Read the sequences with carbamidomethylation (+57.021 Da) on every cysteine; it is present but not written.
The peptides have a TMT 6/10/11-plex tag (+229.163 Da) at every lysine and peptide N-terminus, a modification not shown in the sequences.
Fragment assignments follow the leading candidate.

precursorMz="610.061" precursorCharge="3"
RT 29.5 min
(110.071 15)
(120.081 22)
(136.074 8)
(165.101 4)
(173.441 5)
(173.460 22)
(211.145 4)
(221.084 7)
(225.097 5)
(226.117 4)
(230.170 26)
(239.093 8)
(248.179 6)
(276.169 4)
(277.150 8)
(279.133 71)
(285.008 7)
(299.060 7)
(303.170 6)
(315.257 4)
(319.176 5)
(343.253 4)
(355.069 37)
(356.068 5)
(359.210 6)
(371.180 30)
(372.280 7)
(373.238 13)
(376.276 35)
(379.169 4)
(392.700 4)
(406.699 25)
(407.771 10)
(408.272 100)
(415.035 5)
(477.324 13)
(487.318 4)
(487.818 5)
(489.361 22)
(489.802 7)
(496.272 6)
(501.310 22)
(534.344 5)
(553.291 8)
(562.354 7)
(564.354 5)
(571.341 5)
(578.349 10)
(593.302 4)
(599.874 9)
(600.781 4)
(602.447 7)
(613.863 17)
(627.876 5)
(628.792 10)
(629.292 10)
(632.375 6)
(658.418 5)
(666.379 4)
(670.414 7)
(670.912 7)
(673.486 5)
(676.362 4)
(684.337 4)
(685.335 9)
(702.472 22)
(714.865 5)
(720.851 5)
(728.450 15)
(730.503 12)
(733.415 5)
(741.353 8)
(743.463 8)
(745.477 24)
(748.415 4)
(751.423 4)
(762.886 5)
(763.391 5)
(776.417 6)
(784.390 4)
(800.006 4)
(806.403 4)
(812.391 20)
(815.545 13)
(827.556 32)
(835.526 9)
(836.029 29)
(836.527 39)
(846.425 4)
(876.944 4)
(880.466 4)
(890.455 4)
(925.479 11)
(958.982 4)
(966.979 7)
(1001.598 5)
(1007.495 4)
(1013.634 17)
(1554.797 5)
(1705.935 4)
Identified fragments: 226.12 int(PGA), 230.17 tag ion, 315.26 a1, 343.25 b1, 376.28 y1, 408.27 b3^2+, 489.36 y2, 501.31 b4^2+, 578.35 b6^2+, 602.45 y3, 613.86 b7^2+, 670.41 b8^2+, 670.91 b8^2+ iso1, 673.49 y4, 730.50 y5, 743.46 y9^2+, 815.55 b3, 827.56 y6, 1013.63 y7
Possible peptides:
1. IKDWPGAILK (99%)
Modifications: only the fixed ones
Calculated monoisotopic mass: 1827.1591 Da
Share of listed intensity explained: 31%
Bond coverage: 8 of 9
Observed mass: 1827.161 Da
Residues whose order the peaks leave open: K2-D3

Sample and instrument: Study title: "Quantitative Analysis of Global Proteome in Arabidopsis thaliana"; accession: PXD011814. Taxon: Arabidopsis thaliana. Conditions of this sample: material: seedling. Cleavage enzyme: trypsin. MS2 spectra: HCD, acquired on Q Exactive.